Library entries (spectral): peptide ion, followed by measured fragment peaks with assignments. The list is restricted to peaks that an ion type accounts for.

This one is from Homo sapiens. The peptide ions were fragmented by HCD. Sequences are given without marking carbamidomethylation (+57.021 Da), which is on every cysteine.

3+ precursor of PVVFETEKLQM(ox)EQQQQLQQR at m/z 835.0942
- 197.129 <100> b2
- 169.134 <87> a2
- 1154.075 <48> y18++
- 296.197 <40> b3
- 1104.543 <38> y17++
- 800.439 <24> y6
- 1122.074 <22> y18-CH4SO++
- 431.236 <22> y3
- 544.321 <20> y4
- 672.381 <20> y5
- 1031.009 <20> y16++
- 928.495 <18> y7
- 1072.544 <15> y17-CH4SO++
- 1096.031 <13> y17-NH3++
- 303.178 <13> y2
- 1145.562 <12> y18-NH3++
- 1056.556 <12> y8
- 175.119 <11> y1
- 966.480 <11> y15++
- 1185.596 <11> y9
- 851.438 <9> y13++
- 1022.506 <8> y16-NH3++
- 572.310 <8> b5
- 443.267 <7> b4
- 915.964 <7> y14++
- 957.971 <6> y15-NH3++
- 1171.628 <6> b10
- 1268.633 <6> y10-CH4SO
- 1460.693 <6> y11
- 1332.625 <6> y10
- 999.008 <6> y16-CH4SO++
- 1509.773 <5> y12-CH4SO
- 1396.700 <5> y11-CH4SO
- 911.477 <5> y7-NH3
- 783.412 <5> y6-NH3
- 819.443 <4> y13-CH4SO++
- 1043.578 <4> b9
- 219.150 <4> int. VF-CO
- 415.272 <4> a4
- 120.081 <4> immonium F
- 414.209 <4> y3-NH3
- 1022.002 <4> y16-H2O++
- 934.487 <4> y15-CH4SO++
- 1145.072 <4> y18-H2O++
- 788.395 <3> b13++
- 277.119 <3> int. FE
- 247.145 <3> int. VF
- 907.456 <3> b15-H2O++
- 1039.531 <3> y8-NH3
- 1095.541 <2> y17-H2O++
- 376.186 <2> int. VFE
- 527.295 <2> y4-NH3
- 930.490 <2> b8
- 257.126 <2> int. QQ
- 1195.105 <2> y19-NH3++
- 784.399 <2> b7-H2O
- 666.822 <2> y10++
- 1443.679 <2> y11-NH3
- 1168.586 <1> y9-NH3
- 385.184 <1> int. QQQ
- 659.834 <1> b11++
Confidence: 0.99

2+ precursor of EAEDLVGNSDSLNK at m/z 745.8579
- 834.406 <100> y8
- 933.476 <49> y9
- 427.152 <36> b4-H2O
- 201.090 <13> b2
- 245.080 <13> int. ED
- 461.278 <13> y4
- 540.236 <12> b5-H2O
- 445.163 <12> b4
- 183.079 <12> b2-H2O
- 558.247 <12> b5
- 1161.596 <12> y11
- 777.386 <11> y7
- 530.252 <11> a5
- 261.159 <11> y2
- 173.094 <11> a2
- 1046.559 <11> y10
- 663.340 <9> y6
- 312.123 <9> b3-H2O
- 817.377 <8> y8-NH3
- 316.118 <6> int. AED
- 330.133 <6> b3
- 229.121 <5> int. DL
- 429.204 <5> int. AEDL
- 358.166 <5> int. EDL
- 1290.622 <5> y12
- 374.245 <5> y3
- 129.104 <5> y1-H2O
- 576.305 <5> y5
- 657.312 <4> b6
- 816.391 <4> y8-H2O
- 201.126 <4> int. SL
- 457.233 <4> int. EDLV
- 916.448 <4> y9-NH3
- 639.303 <3> b6-H2O
- 340.156 <3> int. EDL-H2O
- 227.070 <3> int. ED-H2O
- 147.115 <2> y1
- 1143.576 <1> y11-H2O
- 130.088 <1> y1-NH3
- 760.362 <1> y7-NH3
- 244.132 <1> y2-NH3
Confidence: 0.99

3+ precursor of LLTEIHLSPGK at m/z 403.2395
- 199.181 <100> a2
- 110.072 <68> immonium H
- 301.187 <65> y3
- 491.272 <55> y9++
- 147.113 <53> y1
- 231.098 <50> int. TE
- 129.102 <50> y1-H2O
- 388.219 <48> y4
- 638.362 <46> y6
- 187.144 <37> int. LT-CO
- 130.086 <33> y1-NH3
- 203.103 <31> int. TE-CO
- 319.685 <31> y6++
- 251.150 <27> int. IH
- 501.303 <27> y5
- 376.227 <27> y7++
- 751.447 <26> y7
- 204.135 <23> y2
- 197.129 <21> int. LT-H2O
- 880.492 <18> y8
- 215.139 <17> int. LT
- 227.175 <15> b2
- 481.240 <14> int. TEIH
- 547.814 <14> y10++
- 338.182 <14> int. HLS
- 326.171 <13> int. LTE-H2O
- 127.087 <10> int. PG-CO
- 440.748 <10> y8++
- 380.193 <9> int. EIH
- 223.156 <9> int. IH-CO
- 344.182 <8> int. LTE
- 431.743 <8> y8-H2O++
- 451.266 <8> int. IHLS
- 185.092 <7> int. SP
- 155.081 <7> int. PG
- 707.411 <6> b6
- 531.303 <6> b10++
- 370.209 <6> y4-H2O
- 201.124 <6> int. LS
- 186.124 <6> y2-H2O
- 981.535 <6> y9
- 102.055 <6> immonium E
- 538.809 <6> y10-H2O++
- 482.267 <6> y9-H2O++
- 364.235 <5> int. IHL
Confidence: 0.99

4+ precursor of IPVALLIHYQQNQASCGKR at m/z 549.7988
- 169.133 <100> int. PV-CO
- 607.297 <60> y5
- 110.071 <42> immonium H
- 678.333 <41> y6
- 197.128 <40> int. PV
- 738.836 <29> y12++
- 136.075 <29> immonium Y
- 175.118 <28> y1
- 268.164 <24> int. PVA
- 943.985 <22> y16++
- 629.659 <22> y16+++
- 520.266 <20> y4
- 183.149 <18> a2
- 157.133 <17> int. AL-CO
- 521.528 <17> y18++++
- 381.249 <17> b4
- 211.143 <16> b2
- 133.043 <15> immonium C(cam)
- 670.312 <14> y11++
- 851.926 <14> y14++
- 185.128 <14> int. AL
- 795.385 <13> y13++
- 298.212 <12> int. ALL
- 360.235 <12> y3
- 521.777 <12> y18++++ M+1
- 171.113 <12> int. VA
- 143.118 <11> int. VA-CO
- 494.331 <11> b5
- 920.432 <10> y8
- 908.468 <10> y15++
- 304.153 <9> y5++
- 730.324 <8> y12-NH3++
- 806.387 <8> y7
- 935.472 <8> y16-NH3++
- 284.196 <7> int. VAL
- 1048.490 <7> y9
- 243.109 <7> int. QN
- 251.150 <6> int. IH
- 993.516 <6> y17++
- 1176.562 <6> y10
- 574.840 <6> b10++
- 786.874 <6> y13-NH3++
- 843.413 <6> y14-NH3++
- 339.669 <6> y6++
- 353.254 <6> a4
- 605.978 <6> y15+++
- 568.286 <5> y14+++
- 1339.608 <5> y11
- 395.189 <5> y7-NH3++
- 580.269 <5> y10-NH3++
- 260.636 <5> y4++
- 660.318 <4> y6-H2O
- 492.896 <4> y12+++
- 516.241 <4> y9-NH3++
- 589.282 <4> y5-H2O
- 661.798 <4> y11-NH3++
- 303.212 <4> y2
Confidence: 0.99